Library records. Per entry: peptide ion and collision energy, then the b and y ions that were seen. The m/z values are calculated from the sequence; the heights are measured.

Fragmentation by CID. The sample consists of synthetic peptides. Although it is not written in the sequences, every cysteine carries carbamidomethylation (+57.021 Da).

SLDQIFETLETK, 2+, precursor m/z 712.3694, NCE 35
201.1234	1	b2
248.1605	7	y2
316.1503	6	b3
360.6924	1	y6 2+
377.2031	14	y3
434.2266	1	y7 2+
444.2089	10	b4
490.2871	13	y4
490.7686	13	y8 2+
554.7979	2	y9 2+
557.2930	27	b5
591.3348	20	y5
704.3614	1	b6
720.3774	22	y6
833.4039	8	b7
867.4458	100	y7
934.4517	6	b8
980.5299	26	y8
1047.5356	9	b9
1108.5885	9	y9
1176.5782	8	b10
1223.6154	22	y10
1277.6260	4	b11
1336.6995	1	y11

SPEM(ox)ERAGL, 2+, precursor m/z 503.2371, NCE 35
185.0921	10	b2
189.1234	5	y2
260.1605	5	y3
273.1557	1	y5 2+
314.1347	9	b3
373.6605	7	b6 2+
409.1791	7	b7 2+
411.1947	10	y7 2+
416.2616	17	y4
437.6898	23	b8 2+
459.7211	100	y8 2+
461.1701	8	b4
545.3042	26	y5
590.2126	5	b5
692.3396	28	y6
746.3138	10	b6
817.3509	6	b7
821.3822	27	y7
874.3723	4	b8
918.4349	1	y8

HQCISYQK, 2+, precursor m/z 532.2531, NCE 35
266.1248	23	b2
426.1554	18	b3
438.2347	11	y3
463.7237	18	y7 2+
539.2395	9	b4
626.2715	15	b5
638.3508	21	y5
789.3348	30	b6
798.3815	100	y6
917.3934	30	b7
926.4400	48	y7

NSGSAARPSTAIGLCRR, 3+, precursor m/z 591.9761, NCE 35
175.1190	5	y1
202.0822	5	b2
246.1290	4	y3 2+
259.1037	3	b3
302.6710	2	y4 2+
322.6592	2	b7 2+
331.1818	7	y5 2+
331.2201	7	y2
346.1357	3	b4
371.1855	2	b8 2+
387.7238	3	y6 2+
417.1729	3	b5
423.2423	6	y7 2+
465.2254	3	b10 2+
488.2100	7	b6
491.2507	11	y3
500.7440	14	b11 2+
517.2822	12	y9 2+
557.2860	56	b12 2+
565.8086	51	y10 2+
585.7968	100	b13 2+
604.3348	9	y4
642.3387	10	b14 2+
643.8591	8	y11 2+
644.3110	26	b7
661.3563	8	y5
679.3777	12	y12 2+
714.8962	9	y13 2+
722.3541	6	b15 2+
741.3638	14	b8
758.4123	15	y14 2+
774.4403	23	y6
786.9230	39	y15 2+
800.4047	36	b16 2+
828.3959	5	b9
830.4390	7	y16 2+
845.4774	5	y7
929.4435	3	b10
946.5251	1	y8
1000.4807	7	b11
1113.5647	3	b12
1130.6099	1	y10
1170.5862	1	b13
1283.6703	1	b14
1443.7009	1	b15

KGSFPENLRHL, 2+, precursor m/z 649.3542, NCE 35
186.1237	1	b2
259.1421	9	b5 2+
269.1608	7	y2
273.1557	1	b3
323.6634	1	b6 2+
391.2194	3	y6 2+
420.2242	12	b4
425.2619	9	y3
437.2269	2	b8 2+
439.7458	19	y7 2+
513.2800	11	y8 2+
515.2775	7	b9 2+
517.2769	9	b5
538.3460	7	y4
556.7960	6	y9 2+
583.8069	100	b10 2+
585.3067	88	y10 2+
652.3889	3	y5
760.3624	2	b7
781.4315	5	y6
873.4465	4	b8
878.4843	89	y7
1025.5527	9	y8
1029.5476	12	b9
1112.5847	5	y9
1166.6066	1	b10
1169.6062	22	y10

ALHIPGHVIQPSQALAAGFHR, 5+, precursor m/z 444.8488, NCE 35
153.7536	1	y3 3+
156.5926	1	y2 2+
172.7608	1	y4 3+
175.1190	1	y1
185.1284	3	b2
196.4398	1	y5 3+
218.1394	1	b4 2+
220.1188	1	y6 3+
230.1268	1	y3 2+
242.8064	4	b7 3+
257.8135	2	y7 3+
258.6375	2	y4 2+
275.8292	1	b8 3+
281.4926	3	y8 3+
294.1561	3	y5 2+
295.1765	2	b6 2+
312.1779	4	y2
313.5239	1	b9 3+
322.1874	2	b3
324.1788	4	y9 3+
329.6746	7	y6 2+
353.1894	1	y10 3+
356.2101	5	b10 3+
363.7059	6	b7 2+
386.2166	22	y7 2+
413.2401	3	b8 2+
417.5717	100	b12 3+
421.7352	61	y8 2+
428.2266	2	y12 3+
435.2714	2	b4
459.2463	1	y3
460.2578	6	b13 3+
469.7822	2	b9 2+
483.9369	10	b14 3+
485.7645	76	y9 2+
498.9440	1	y14 3+
516.2678	6	y4
521.6316	2	b15 3+
529.2805	2	y10 2+
532.3242	1	b5
533.8115	31	b10 2+
545.3106	1	b16 3+
563.6375	1	y16 3+
568.9896	7	b17 3+
577.8069	3	y11 2+
582.3378	3	b11 2+
587.3049	2	y5
587.9968	2	b18 3+
589.3456	2	b6
595.9884	1	y17 3+
625.8538	10	b12 2+
633.6831	1	y18 3+
637.0196	1	b19 3+
641.8362	1	y12 2+
658.3420	3	y6
679.3694	1	y19 3+
682.7059	1	b20 3+
689.8831	4	b13 2+
698.3782	1	y13 2+
717.0641	1	y20 3+
725.4017	3	b14 2+
726.4045	1	b7
747.9124	1	y14 2+
771.4260	1	y7
816.4419	1	y15 2+
825.4730	1	b8
938.5571	1	b9
970.5217	1	y9
1066.6156	1	b10

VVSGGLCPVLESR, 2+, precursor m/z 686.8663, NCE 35
199.1441	2	b2
262.1510	11	y2
286.1761	10	b3
343.1976	4	b4
391.1936	18	y3
400.2191	4	b5
430.7184	3	y7 2+
487.2604	4	y8 2+
504.2776	18	y4
513.3031	22	b6
515.7711	4	y9 2+
544.2819	6	y10 2+
587.7979	100	y11 2+
603.3461	5	y5
637.3321	12	y12 2+
673.3338	29	b7
700.3988	77	y6
770.3865	3	b8
860.4294	93	y7
869.4550	9	b9
973.5135	9	y8
982.5390	16	b10
1030.5350	11	y9
1087.5564	18	y10
1111.5817	16	b11
1174.5885	39	y11
1198.6136	8	b12
1273.6569	1	y12

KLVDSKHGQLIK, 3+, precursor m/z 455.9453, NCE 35
147.1128	8	y1
171.1310	2	b3 2+
187.1441	27	y3 2+
242.1863	4	b2
251.1734	1	y4 2+
260.1969	4	y2
272.1605	1	b5 2+
336.2080	4	b6 2+
341.2547	9	b3
348.2136	100	y6 2+
373.2809	3	y3
404.7374	3	b7 2+
412.2610	6	y7 2+
433.2481	2	b8 2+
455.7771	3	y8 2+
456.2816	1	b4
497.2774	2	b9 2+
501.3395	2	y4
513.2905	18	y9 2+
543.3137	6	b5
553.8195	22	b10 2+
558.3610	33	y5
562.8248	58	y10 2+
610.3615	56	b11 2+
619.3668	94	y11 2+
671.4086	23	b6
695.4199	46	y6
808.4676	1	b7
823.5148	1	y7
865.4890	2	b8
910.5469	1	y8

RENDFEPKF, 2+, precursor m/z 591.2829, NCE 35
166.0863	1	y1
258.1141	1	b4 2+
286.1510	1	b2
294.1812	3	y2
331.6483	1	b5 2+
334.1761	1	y5 2+
391.2340	34	y3
391.6896	34	y6 2+
396.1696	1	b6 2+
400.1939	1	b3
444.6960	1	b7 2+
448.7111	1	y7 2+
508.7434	1	b8 2+
515.2208	31	b4
520.2766	1	y4
662.2892	10	b5
667.3450	14	y5
782.3719	1	y6
791.3318	100	b6
888.3846	3	b7
896.4149	1	y7
1016.4796	3	b8
1025.4574	1	y8

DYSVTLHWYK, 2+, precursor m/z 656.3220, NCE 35
279.0975	13	b2
310.1761	11	y2
366.1296	14	b3
373.7029	1	y5 2+
408.6980	1	b7 2+
424.2267	5	y6 2+
465.1980	1	b4
473.7609	8	y7 2+
496.2554	33	y3
501.7376	1	b8 2+
517.2769	69	y8 2+
566.2457	6	b5
598.8086	60	y9 2+
633.3143	46	y4
679.3297	3	b6
746.3984	30	y5
816.3887	25	b7
847.4461	100	y6
946.5145	30	y7
1002.4680	19	b8
1033.5465	50	y8
1165.5312	21	b9

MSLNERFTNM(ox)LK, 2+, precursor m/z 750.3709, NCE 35
219.0798	1	b2
260.1969	32	y2
332.1638	7	b3
366.1789	2	b6 2+
385.1993	8	y6 2+
407.2323	18	y3
446.2068	13	b4
463.2498	9	y7 2+
490.2369	16	b8 2+
521.2752	38	y4
527.7711	15	y8 2+
547.2584	23	b9 2+
575.2494	28	b5
584.7926	47	y9 2+
620.7761	85	b10 2+
622.3229	100	y5
641.3347	55	y10 2+
677.3181	63	b11 2+
684.8506	75	y11 2+
731.3505	33	b6
769.3913	8	y6
878.4189	40	b7
925.4924	51	y7
979.4666	52	b8
1054.5350	13	y8
1093.5095	65	b9
1168.5779	27	y9
1240.5449	43	b10
1281.6620	3	y10
1353.6290	57	b11

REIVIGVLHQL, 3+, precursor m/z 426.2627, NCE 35
132.1019	1	y1
199.1133	1	y3 2+
200.1212	1	b3 2+
249.6554	5	b4 2+
255.6554	3	y4 2+
260.1605	3	y2
286.1510	1	b2
305.1896	16	y5 2+
306.1974	33	b5 2+
333.7003	60	y6 2+
334.7081	31	b6 2+
384.2423	100	b7 2+
390.2423	47	y7 2+
397.2194	18	y3
399.2350	8	b3
439.7766	1	y8 2+
440.7844	18	b8 2+
496.3186	1	y9 2+
498.3035	83	b4
509.3138	10	b9 2+
510.3035	94	y4
560.8398	1	y10 2+
573.3431	29	b10 2+
609.3719	16	y5
611.3875	40	b5
666.3933	62	y6
668.4090	34	b6
767.4774	6	b7
779.4774	5	y7
878.5458	1	y8
880.5615	1	b8